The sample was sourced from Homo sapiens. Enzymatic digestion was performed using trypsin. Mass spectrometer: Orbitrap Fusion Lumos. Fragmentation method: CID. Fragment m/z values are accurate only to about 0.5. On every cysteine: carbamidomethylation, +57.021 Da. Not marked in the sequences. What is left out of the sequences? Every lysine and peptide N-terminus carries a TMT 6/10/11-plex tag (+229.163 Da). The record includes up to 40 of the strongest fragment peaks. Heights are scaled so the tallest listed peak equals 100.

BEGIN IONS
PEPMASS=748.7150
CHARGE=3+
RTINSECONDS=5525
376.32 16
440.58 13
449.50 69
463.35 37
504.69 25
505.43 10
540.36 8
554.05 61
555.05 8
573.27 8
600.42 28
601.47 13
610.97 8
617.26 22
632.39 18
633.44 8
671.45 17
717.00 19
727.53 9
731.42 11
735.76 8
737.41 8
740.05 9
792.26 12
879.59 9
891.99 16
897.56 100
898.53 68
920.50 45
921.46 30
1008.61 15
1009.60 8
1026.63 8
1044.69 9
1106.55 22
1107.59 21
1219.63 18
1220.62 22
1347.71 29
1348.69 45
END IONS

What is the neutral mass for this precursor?
With 1.00728 as the proton mass, (m/z − 1.00728) × 3 = 2243.123 Da.

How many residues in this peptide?
Peptide length = 14 residues.

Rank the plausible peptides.
1) ELCCQWLQPEAHSK (confidence 99%)

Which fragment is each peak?
y1 376.32 | y6(2+) 449.50 | y2 463.35 | b6(2+) 554.05 | y3 600.42 | y3 13C 601.47 | b3 632.39 | b3 13C 633.44 | y4 671.45 | b4 792.26 | y6-H2O 879.59 | y6 897.56 | y6 13C 898.53 | b5 920.50 | b5 13C 921.46 | y7-NH3 1008.61 | y7-NH3 13C 1009.60 | b6 1106.55 | b7 1219.63 | b8 1347.71